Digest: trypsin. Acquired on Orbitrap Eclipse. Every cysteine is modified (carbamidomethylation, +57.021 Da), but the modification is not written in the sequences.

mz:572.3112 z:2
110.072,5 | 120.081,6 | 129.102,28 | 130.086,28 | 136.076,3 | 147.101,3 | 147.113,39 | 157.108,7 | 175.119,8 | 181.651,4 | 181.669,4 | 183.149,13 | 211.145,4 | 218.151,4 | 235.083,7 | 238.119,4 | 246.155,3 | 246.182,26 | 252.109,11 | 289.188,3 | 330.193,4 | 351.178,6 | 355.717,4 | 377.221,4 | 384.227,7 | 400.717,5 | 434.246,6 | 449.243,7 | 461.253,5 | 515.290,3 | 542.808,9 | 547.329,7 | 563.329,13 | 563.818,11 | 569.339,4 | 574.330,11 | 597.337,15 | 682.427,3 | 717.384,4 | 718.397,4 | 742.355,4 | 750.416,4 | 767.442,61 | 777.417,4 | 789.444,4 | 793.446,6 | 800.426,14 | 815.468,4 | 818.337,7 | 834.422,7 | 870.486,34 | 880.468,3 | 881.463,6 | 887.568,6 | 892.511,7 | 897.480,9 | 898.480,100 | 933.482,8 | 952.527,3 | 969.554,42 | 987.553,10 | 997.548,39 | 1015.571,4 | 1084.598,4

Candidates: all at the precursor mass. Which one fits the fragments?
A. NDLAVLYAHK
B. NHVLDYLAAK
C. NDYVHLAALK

Result: B, NHVLDYLAAK. Number of matched b and y ions: 2 for A, 9 for B and 3 for C.

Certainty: almost certain
Ions assigned: imm H 110.072, y1-H2O 129.102, y1-NH3 130.086, imm Y 136.076, y1 147.113, y2 218.151, b2-NH3 235.083, b2 252.109, y3 289.188, b3 351.178, y9²⁺ 515.290, b6 742.355, y7 793.446, y8 892.511